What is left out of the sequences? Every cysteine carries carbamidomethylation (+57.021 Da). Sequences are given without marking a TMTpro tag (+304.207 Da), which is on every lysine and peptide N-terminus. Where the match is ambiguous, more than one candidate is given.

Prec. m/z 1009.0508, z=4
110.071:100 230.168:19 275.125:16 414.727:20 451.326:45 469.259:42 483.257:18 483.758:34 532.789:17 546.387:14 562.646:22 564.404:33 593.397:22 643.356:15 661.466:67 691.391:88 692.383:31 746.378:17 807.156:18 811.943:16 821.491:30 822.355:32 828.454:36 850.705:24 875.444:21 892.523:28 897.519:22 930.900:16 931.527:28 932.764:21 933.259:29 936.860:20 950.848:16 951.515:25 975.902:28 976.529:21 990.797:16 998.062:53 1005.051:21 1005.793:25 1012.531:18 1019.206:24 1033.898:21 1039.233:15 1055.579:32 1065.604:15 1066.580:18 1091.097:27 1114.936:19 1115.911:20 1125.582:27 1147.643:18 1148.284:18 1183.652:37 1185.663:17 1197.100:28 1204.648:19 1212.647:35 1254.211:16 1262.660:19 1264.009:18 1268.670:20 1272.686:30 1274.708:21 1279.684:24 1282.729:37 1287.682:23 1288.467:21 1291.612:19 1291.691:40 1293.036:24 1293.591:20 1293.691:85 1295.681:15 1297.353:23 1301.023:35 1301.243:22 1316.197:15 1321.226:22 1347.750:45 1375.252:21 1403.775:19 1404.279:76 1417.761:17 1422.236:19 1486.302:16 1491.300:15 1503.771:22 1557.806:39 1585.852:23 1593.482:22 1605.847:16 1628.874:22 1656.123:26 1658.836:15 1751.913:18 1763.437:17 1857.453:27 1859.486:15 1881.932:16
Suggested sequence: ALSDHHVYLEGTLLKPNMVTPGHACPIK and a sodium ion in place of a proton (+21.982 Da), position not fixed by the fragments
Conf.: 90%
Protein match: Fructose-bisphosphate aldolase C (ALDOC, P09972) | Protein positions: 216-243 | Organism: Homo sapiens
What each peak is:
  110.071 immonium H
  414.727 b5²⁺
  451.326 y1
  483.257 b6²⁺
  532.789 b7²⁺
  564.404 y2
  661.466 y3
  691.391 b4
  692.383 y10²⁺
  746.378 b10²⁺
  821.491 y4
  828.454 b5
  892.523 y5
  950.848 b20³⁺
  1114.936 y24³⁺
  1183.652 y8
  1375.252 b19²⁺
  1403.775 y20²⁺
  1628.874 y12

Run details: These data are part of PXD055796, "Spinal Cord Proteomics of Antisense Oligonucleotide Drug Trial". The sample under study is from Homo sapiens. Sample details: run type: fraction series; material: spinal cord tissue; extract: high-pH reversed-phase peptide fraction; fraction: 25. The protein sample was treated with trypsin for digestion. Peptides were fragmented with HCD and the spectra were recorded on Orbitrap Astral.